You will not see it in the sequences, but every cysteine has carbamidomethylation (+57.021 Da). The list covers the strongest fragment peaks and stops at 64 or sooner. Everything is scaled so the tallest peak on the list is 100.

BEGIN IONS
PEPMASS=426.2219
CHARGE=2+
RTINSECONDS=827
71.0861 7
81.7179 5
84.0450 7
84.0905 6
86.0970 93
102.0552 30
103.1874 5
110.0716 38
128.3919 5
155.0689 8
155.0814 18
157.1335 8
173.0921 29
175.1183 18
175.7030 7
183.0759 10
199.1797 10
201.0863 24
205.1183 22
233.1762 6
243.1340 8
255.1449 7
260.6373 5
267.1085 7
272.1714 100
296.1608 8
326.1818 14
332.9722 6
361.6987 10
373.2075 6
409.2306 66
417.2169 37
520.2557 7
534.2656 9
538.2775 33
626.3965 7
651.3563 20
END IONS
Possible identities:
#1 EALEHPR, probability 0.99
From protein: Glycerol-3-phosphate dehydrogenase (BATR1942_02250, A0ABM5LUL1)
Species: Bacillus atrophaeus
Fragment ions:
84.0450,imm E-H2O
86.0970,imm L/I
102.0552,a1
110.0716,imm H
173.0921,a2
175.1183,y1
183.0759,b2-H2O
201.0863,b2
243.1340,int. LE
255.1449,y2-NH3
260.6373,y4-H2O(2+)
267.1085,int. EH
272.1714,y2
296.1608,b3-H2O
326.1818,y5(2+)
361.6987,y6(2+)
409.2306,y3
417.2169,p-H2O(2+)
520.2557,y4-H2O
538.2775,y4
651.3563,y5

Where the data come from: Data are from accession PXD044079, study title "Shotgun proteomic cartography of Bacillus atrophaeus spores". The sample analysed here came from Bacillus atrophaeus ATCC 9372. Sample conditions: strain: ATCC 9372; material: spores; extract: SDS-PAGE single band, trypsin digest. The digestion used trypsin. The mass spectrometer used for acquisition was Q Exactive HF.